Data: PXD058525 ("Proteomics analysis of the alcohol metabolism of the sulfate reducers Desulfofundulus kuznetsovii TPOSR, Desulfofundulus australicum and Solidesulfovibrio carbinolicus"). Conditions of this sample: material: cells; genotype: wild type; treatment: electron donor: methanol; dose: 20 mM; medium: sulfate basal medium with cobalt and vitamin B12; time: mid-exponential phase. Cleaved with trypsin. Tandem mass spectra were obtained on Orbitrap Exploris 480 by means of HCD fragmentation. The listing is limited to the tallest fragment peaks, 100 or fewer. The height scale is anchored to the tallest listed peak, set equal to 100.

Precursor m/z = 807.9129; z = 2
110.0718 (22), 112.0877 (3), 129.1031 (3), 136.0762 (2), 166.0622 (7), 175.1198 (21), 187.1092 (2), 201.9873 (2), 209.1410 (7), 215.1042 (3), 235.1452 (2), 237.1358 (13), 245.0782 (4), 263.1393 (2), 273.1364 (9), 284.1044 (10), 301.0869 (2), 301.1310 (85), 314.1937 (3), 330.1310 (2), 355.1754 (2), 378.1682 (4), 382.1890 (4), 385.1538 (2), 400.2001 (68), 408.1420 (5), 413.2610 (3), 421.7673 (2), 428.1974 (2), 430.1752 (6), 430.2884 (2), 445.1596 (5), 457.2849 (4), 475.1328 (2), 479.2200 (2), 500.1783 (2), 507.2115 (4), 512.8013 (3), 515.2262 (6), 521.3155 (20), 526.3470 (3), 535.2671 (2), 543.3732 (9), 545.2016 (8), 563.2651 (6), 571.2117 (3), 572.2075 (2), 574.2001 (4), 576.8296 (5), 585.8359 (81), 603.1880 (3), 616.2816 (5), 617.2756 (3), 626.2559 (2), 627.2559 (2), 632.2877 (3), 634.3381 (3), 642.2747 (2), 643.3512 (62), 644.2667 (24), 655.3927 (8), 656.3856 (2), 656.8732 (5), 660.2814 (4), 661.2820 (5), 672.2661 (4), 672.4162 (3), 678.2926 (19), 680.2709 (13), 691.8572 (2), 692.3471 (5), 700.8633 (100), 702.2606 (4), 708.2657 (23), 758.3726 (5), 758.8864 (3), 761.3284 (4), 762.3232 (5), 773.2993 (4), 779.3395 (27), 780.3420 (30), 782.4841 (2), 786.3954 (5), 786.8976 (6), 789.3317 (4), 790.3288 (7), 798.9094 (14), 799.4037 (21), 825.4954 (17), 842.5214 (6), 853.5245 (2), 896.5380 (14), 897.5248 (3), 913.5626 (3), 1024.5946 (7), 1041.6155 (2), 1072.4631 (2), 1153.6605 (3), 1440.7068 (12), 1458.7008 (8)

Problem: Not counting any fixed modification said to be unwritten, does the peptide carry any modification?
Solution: Negative.

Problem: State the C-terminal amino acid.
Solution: That is arginine (R).

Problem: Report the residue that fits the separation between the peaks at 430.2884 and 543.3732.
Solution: Delta = 113.0848; match: leucine or isoleucine (L/I) (residue mass 113.0841).

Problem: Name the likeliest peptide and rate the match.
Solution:
- VDDDEQAGIEIVRR: firm

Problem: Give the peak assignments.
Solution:
Imm-R-NH3: 112.0877
y1: 175.1198
a2: 187.1092
b2: 215.1042
internal DE: 245.0782
y2-NH3: 314.1937
b3: 330.1310
y3-NH3: 413.2610
y7 2+: 421.7673
y3: 430.2884
b4: 445.1596
y8 2+: 457.2849
internal DDDE: 475.1328
y9-NH3 2+: 512.8013
y9 2+: 521.3155
y4-NH3: 526.3470
y4: 543.3732
b5: 574.2001
y10-H2O 2+: 576.8296
y10 2+: 585.8359
y11-H2O 2+: 634.3381
y11 2+: 643.3512
y5-NH3: 655.3927
y5: 672.4162
y12-H2O 2+: 691.8572
y12-NH3 2+: 692.3471
y12 2+: 700.8633
b6: 702.2606
y13 2+: 758.3726
b7: 773.2993
precursor-H2O 2+: 798.9094
precursor-NH3 2+: 799.4037
y7-NH3: 825.4954
y7: 842.5214
y8-NH3: 896.5380
y8: 913.5626
y9-NH3: 1024.5946
y9: 1041.6155
b10: 1072.4631
b13: 1440.7068

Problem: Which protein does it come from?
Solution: Chaperonin GroEL (groL, A0A4V0YRB5, Solidesulfovibrio carbinolicus), residues 432 to 445.

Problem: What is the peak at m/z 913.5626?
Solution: m/z 913.5626, ion y8, the last 8 residues (AGIEIVRR), charge 1+.

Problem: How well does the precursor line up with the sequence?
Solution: We calculate m/z 807.9077, so the error is +6.4 ppm.